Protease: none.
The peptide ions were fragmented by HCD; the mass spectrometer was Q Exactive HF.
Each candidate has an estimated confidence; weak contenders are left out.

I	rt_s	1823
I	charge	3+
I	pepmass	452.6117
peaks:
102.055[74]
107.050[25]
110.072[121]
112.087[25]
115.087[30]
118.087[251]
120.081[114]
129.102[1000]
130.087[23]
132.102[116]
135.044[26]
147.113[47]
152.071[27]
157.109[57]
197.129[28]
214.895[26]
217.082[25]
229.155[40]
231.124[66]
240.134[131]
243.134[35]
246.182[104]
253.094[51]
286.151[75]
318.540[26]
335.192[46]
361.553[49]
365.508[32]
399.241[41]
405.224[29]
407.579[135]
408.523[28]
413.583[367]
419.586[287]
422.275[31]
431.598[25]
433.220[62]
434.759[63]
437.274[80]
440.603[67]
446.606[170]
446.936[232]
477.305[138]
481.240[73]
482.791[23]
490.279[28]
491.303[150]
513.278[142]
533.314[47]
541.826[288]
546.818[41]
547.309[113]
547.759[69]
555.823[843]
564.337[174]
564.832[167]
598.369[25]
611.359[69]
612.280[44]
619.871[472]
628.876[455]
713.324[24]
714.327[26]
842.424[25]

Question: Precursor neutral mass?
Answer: Applying (m/z − 1.00728) × 3 yields 1354.813 Da.

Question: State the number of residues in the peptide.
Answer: Residues: 11.

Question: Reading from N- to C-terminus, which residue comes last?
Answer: Valine, symbol V.

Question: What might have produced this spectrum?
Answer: RQLDRKALEKV
Posterior probability: 99%

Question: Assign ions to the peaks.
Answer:
ion	m/z
imm. E	102.055
imm. R-NH3	112.087
y1+	118.087
y2-NH3+	229.155
y2+	246.182
b5++	335.192
b6++	399.241
y7++	422.275
b7++	434.759
prec-H2O+++	446.606
prec-NH3+++	446.936
b8-NH3++	482.791
b8++	491.303
b4+	513.278
b9-H2O++	546.818
b9-NH3++	547.309
b9++	555.823
b10-NH3++	611.359
b10++	619.871

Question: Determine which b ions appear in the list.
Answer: b4, b5, b6, b7, b8, b9 and b10.

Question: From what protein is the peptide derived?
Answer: Protein JTB (JTB, O76095), residues 129 to 139.

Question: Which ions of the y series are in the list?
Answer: y1, y2 and y7.